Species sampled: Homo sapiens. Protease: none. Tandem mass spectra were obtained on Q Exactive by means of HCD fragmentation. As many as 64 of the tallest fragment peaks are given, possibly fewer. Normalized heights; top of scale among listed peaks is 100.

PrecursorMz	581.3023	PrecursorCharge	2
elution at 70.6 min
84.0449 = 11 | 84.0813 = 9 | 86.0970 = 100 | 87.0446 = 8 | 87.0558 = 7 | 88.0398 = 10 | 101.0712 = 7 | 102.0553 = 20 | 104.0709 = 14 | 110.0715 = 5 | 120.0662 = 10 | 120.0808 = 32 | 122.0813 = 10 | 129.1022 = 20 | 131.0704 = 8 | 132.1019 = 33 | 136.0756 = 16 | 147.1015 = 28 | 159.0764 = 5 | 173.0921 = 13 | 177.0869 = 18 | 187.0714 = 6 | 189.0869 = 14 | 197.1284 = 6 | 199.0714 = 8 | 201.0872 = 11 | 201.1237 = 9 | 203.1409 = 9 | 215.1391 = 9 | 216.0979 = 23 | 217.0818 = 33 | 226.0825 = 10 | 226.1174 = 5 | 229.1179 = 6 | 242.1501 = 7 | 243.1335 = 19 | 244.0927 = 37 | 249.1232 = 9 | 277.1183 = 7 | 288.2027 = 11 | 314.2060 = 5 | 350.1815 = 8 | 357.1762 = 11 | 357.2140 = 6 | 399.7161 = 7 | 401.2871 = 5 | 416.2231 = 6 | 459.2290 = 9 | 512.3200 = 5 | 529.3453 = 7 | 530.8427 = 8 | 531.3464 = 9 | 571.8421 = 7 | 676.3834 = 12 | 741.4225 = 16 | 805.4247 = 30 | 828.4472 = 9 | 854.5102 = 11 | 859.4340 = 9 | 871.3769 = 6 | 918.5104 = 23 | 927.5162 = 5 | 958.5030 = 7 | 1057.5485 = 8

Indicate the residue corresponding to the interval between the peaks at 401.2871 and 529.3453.
Measured gap 128.0582 versus residue mass 128.0586: a match to glutamine (Q).

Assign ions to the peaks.
132.1019 y1; 288.2027 y2; 401.2871 y3; 529.3453 y4; 676.3834 y5; 805.4247 y6; 918.5104 y7; 244.0927 b2; 357.1762 b3; 512.3200 y4-17; 741.4225 y6-64; 854.5102 y7-64; 226.0825 b2-18; 87.0558 a1; 216.0979 a2; 84.0449 imm(E-18); 86.0970 imm(L/I); 101.0712 imm(Q); 102.0553 imm(E)

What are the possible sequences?
NEIEM(+15.99)QLRL [near certain, 99%]

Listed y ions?
y1, y2, y3, y4, y5, y6 and y7.